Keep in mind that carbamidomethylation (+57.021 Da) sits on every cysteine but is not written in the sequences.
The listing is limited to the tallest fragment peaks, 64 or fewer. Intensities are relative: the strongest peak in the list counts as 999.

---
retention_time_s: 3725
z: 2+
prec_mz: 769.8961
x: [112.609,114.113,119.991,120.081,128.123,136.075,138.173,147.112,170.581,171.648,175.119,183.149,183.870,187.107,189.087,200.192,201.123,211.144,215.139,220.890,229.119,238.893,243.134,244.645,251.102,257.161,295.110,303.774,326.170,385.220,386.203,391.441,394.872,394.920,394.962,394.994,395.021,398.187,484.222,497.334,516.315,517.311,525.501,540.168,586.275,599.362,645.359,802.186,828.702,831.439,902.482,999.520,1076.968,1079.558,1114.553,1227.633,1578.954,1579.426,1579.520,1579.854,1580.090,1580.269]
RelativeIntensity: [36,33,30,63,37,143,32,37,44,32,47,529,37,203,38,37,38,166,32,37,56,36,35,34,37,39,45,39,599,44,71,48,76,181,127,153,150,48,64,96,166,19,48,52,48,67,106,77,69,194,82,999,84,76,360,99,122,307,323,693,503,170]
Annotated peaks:
147.112 y1
516.315 y4
645.359 y5
831.439 y6
902.482 y7
999.520 y8
1114.553 y9
1227.633 y10
257.161 y2-H2O
385.220 y3-H2O
386.203 y3-NH3
187.107 a2
326.170 internal PID
484.222 internal PAWE
Call: DVPIDPAWELQQK (confidence 0.99)
Elemental formula: C70H107N17O22
Precursor mass error: -0.0 ppm
Intensity explained: 37%
Bond coverage: 8 of 12
From protein: Putative alpha-actinin (G4VBW4)
Species: Schistosoma mansoni
Neutral mass: 1537.778 Da

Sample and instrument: Organism: Schistosoma mansoni. Sample conditions: material: esophageal fragment of adult worm; time: adult, 45 days after mouse infection. The protease used was trypsin. The instrument was Q Exactive HF.